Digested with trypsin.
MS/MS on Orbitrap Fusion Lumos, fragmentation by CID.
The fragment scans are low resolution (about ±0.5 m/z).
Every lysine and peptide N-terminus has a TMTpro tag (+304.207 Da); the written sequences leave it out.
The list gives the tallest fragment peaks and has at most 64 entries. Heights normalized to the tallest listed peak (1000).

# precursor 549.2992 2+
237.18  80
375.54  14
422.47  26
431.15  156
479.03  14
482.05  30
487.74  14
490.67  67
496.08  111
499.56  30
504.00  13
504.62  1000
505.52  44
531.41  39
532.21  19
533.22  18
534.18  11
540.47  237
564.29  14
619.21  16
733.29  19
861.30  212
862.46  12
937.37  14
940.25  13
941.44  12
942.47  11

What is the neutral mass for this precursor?
It is 1096.584 Da, since (m/z − 1.00728) × 2 gives that value.

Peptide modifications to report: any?
Negative.

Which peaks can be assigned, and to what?
y2 +FA	237.18
b5	861.30
precursor-H2O(2+)	540.47
b5 iso1	862.46

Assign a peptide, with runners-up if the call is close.
SLNNQFA (0.95)